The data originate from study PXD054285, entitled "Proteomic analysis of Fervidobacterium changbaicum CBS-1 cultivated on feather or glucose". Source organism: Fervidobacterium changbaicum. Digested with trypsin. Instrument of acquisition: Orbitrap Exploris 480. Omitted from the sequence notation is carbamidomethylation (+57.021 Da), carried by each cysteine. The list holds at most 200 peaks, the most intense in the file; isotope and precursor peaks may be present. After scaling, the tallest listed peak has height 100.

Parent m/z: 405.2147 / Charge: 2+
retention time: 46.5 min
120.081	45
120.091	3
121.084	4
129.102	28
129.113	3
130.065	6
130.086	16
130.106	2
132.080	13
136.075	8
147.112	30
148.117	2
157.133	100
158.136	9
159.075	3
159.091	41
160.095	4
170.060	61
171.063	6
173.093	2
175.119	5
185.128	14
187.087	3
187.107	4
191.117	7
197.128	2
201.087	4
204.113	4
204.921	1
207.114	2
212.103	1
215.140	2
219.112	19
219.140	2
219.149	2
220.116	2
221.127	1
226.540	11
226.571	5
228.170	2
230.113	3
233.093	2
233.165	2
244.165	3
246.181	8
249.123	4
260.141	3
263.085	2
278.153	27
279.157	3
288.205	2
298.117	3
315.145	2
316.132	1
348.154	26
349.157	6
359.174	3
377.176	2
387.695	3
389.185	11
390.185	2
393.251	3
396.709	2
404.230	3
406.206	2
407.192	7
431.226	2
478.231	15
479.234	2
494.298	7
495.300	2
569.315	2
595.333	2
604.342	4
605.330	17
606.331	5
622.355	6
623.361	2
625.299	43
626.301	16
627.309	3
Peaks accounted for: 157.133 = a(2), 120.081 = F immonium, 625.299 = y(5), 147.112 = y(1), 129.102 = y(1)-18, 278.153 = y(2), 348.154 = internal FAE, 219.112 = internal FA, 130.086 = y(1)-17, 626.301 = y(5) isotope, 478.231 = y(4), 185.128 = b(2), 389.185 = y(3)-18, 158.136 = a(2) isotope, 407.192 = y(3), 191.117 = internal FA-28, 349.157 = internal FAE isotope, 121.084 = F immonium isotope, 201.087 = internal AE, 627.309 = y(5) 2nd isotope, 279.157 = y(2) isotope, 260.141 = y(2)-18, 479.234 = y(4) isotope, 173.093 = internal AE-28, 220.116 = internal FA isotope, 390.185 = y(3)-18 isotope, 148.117 = y(1) isotope
Match: AIFAEMK (0.98)
Molecular formula: C37H60N8O10S
Error: -0.6 ppm
Intensity explained: 60%
Species: Fervidobacterium changbaicum
Observed mass: 808.415 Da